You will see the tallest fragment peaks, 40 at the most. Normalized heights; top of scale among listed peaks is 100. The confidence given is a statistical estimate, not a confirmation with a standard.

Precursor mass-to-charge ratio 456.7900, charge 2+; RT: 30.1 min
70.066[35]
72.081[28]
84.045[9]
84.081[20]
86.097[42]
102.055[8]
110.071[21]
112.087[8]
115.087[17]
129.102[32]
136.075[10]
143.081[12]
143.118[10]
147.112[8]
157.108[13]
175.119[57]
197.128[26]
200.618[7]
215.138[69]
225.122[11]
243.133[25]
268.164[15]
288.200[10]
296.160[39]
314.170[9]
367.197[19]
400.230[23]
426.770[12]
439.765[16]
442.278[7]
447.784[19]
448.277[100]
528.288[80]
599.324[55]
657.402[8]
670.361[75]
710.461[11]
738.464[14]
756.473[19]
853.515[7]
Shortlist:
  RVSKPGLR: 99%
Calculated monoisotopic mass: 911.5665 Da | Share of listed intensity explained: 39% | Protein's organism: Amycolatopsis mediterranei | Order not fixed by the main ion series: S3-K4, P5-G6
Assignments:
y1	175.119
y2	288.200
y4	442.278
y6	657.402
y7	756.473
b7	738.464
y1-H2O	157.108
prec-H2O²⁺	447.784
prec-NH3²⁺	448.277
int(PGL)	268.164
imm P	70.066
imm V	72.081
imm K-NH3	84.081
imm L/I	86.097
imm R-NH3	112.087

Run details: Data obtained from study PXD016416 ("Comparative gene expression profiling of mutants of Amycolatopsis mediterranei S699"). This sample is of Amycolatopsis mediterranei S699 origin. Experimental condition: material: cells. Proteolysis was carried out with trypsin. MS used: Q Exactive.